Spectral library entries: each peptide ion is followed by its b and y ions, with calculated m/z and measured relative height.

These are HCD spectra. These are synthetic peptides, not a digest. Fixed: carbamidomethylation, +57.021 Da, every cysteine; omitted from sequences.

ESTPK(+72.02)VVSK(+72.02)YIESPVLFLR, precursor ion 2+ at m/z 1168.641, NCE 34
m/z = 175.119 int = 999 id = y1
m/z = 288.203 int = 413 id = y2
m/z = 744.477 int = 195 id = y6
m/z = 831.509 int = 355 id = y7
m/z = 960.551 int = 264 id = y8
m/z = 1073.635 int = 224 id = y9
m/z = 1236.699 int = 516 id = y10
m/z = 1436.815 int = 127 id = y11
m/z = 1523.847 int = 636 id = y12
m/z = 1622.915 int = 468 id = y13
m/z = 1689.858 int = 135 id = b14
m/z = 1721.984 int = 230 id = y14

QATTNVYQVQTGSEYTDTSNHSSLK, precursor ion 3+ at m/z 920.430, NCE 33
m/z = 147.113 int = 940 id = y1
m/z = 200.103 int = 622 id = b2
m/z = 347.229 int = 528 id = y3
m/z = 434.261 int = 327 id = y4
m/z = 545.262 int = 365 id = y10++
m/z = 772.395 int = 567 id = y7
m/z = 873.442 int = 567 id = y8
m/z = 988.469 int = 967 id = y9
m/z = 1089.517 int = 793 id = y10
m/z = 1252.580 int = 999 id = y11
m/z = 1381.623 int = 671 id = y12
m/z = 1525.677 int = 532 id = y14
m/z = 1626.724 int = 410 id = y15

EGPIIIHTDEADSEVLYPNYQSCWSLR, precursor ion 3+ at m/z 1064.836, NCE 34
m/z = 175.119 int = 200 id = y1
m/z = 288.203 int = 75 id = y2
m/z = 375.235 int = 50 id = y3
m/z = 510.292 int = 48 id = b5
m/z = 655.801 int = 100 id = y10++
m/z = 689.828 int = 74 id = b13++
m/z = 721.345 int = 65 id = y5
m/z = 737.333 int = 50 id = y11++
m/z = 808.377 int = 181 id = y6
m/z = 936.436 int = 101 id = y7
m/z = 1099.499 int = 131 id = y8
m/z = 1105.552 int = 46 id = b10
m/z = 1176.589 int = 60 id = b11
m/z = 1213.542 int = 68 id = y9
m/z = 1291.616 int = 80 id = b12
m/z = 1310.595 int = 999 id = y10
m/z = 1473.658 int = 208 id = y11
m/z = 1507.691 int = 120 id = b14
m/z = 1586.742 int = 106 id = y12
m/z = 1685.810 int = 48 id = y13

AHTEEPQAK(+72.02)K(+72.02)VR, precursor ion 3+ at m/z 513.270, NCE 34
m/z = 175.119 int = 350 id = y1
m/z = 209.103 int = 304 id = b2
m/z = 274.187 int = 206 id = y2
m/z = 284.622 int = 20 id = b5++
m/z = 310.151 int = 115 id = b3
m/z = 333.148 int = 44 id = b6++
m/z = 337.713 int = 80 id = y4++
m/z = 373.232 int = 36 id = y5++
m/z = 397.177 int = 35 id = b7++
m/z = 439.194 int = 152 id = b4
m/z = 474.303 int = 541 id = y3
m/z = 485.788 int = 91 id = y7++
m/z = 568.236 int = 731 id = b5
m/z = 665.289 int = 47 id = b6
m/z = 674.420 int = 579 id = y4
m/z = 745.457 int = 999 id = y5
m/z = 793.348 int = 68 id = b7
m/z = 864.385 int = 63 id = b8
m/z = 873.515 int = 105 id = y6
m/z = 970.568 int = 32 id = y7
m/z = 1064.501 int = 30 id = b9

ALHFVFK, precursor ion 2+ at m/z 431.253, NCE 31
m/z = 147.113 int = 875 id = y1
m/z = 185.128 int = 305 id = b2
m/z = 235.132 int = 54 id = b4++
m/z = 270.663 int = 141 id = y4++
m/z = 294.181 int = 461 id = y2
m/z = 322.187 int = 364 id = b3
m/z = 339.192 int = 999 id = y5++
m/z = 393.250 int = 181 id = y3
m/z = 395.734 int = 271 id = y6++
m/z = 469.256 int = 169 id = b4
m/z = 540.318 int = 604 id = y4
m/z = 568.324 int = 264 id = b5
m/z = 677.377 int = 549 id = y5
m/z = 715.393 int = 129 id = b6
m/z = 790.461 int = 51 id = y6